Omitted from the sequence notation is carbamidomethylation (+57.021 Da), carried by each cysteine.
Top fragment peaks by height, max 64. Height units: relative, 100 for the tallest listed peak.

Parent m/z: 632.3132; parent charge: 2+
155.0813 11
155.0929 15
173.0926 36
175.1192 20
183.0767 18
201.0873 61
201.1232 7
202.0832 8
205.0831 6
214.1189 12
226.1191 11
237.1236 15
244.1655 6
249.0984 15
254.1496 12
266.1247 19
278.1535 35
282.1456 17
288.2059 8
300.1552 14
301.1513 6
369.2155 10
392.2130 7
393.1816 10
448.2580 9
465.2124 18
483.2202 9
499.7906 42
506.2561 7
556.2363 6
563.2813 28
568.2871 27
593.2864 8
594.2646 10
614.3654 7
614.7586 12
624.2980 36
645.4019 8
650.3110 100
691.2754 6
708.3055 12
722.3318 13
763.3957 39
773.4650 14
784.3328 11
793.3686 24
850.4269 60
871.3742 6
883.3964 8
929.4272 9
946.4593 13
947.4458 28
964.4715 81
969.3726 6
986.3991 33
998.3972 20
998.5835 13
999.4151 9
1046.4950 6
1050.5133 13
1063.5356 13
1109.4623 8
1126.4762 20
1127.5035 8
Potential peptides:
1) EAVNSLSGNGSTK, probability 99%
PTMs: none | Precursor neutral mass: 1262.612 Da
Peak identities: {"173.09": "a2", "183.08": "b2-18", "201.09": "b2", "201.12": "internal-SL", "202.08": "internal-NS", "214.12": "internal-VN", "282.15": "y6^2", "300.16": "b3", "301.15": "internal-VNS", "392.21": "y4", "483.22": "b5-18", "506.26": "y5", "563.28": "y6", "650.31": "y7", "763.40": "y8", "850.43": "y9", "929.43": "b10", "946.46": "y10-18", "947.45": "y10-17", "964.47": "y10", "1063.54": "y11"}
Looks chimeric with: HQDVNNYDMK/2 at m/z 632.27, with b2 266.12, y2 278.15, y3 393.18, b5 594.26, b6 708.31, y6 784.33, b7 871.37, y7 883.40, b8 986.40

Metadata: Sample source (organism): Nicotiana benthamiana. The study asks how TOR kinase regulates the chloroplast ppGpp synthase RSH3. Proteomic runs in Nicotiana benthamiana leaves test proximity labelling of proteins by TurboID-LST8 against a TurboID-YFP control (with or without co-expressed RSH3-GFP, 30 min or 2 h biotin). They also map phosphosites on immunoprecipitated RSH3 N-terminal region-GFP after TOR inhibition with AZD-8055 or a mock control. Experimental condition: material: leaf; treatment: biotin labelling; extract: streptavidin enrichment of biotinylated proteins. Digest: trypsin. Which instrument and fragmentation? Q Exactive and HCD.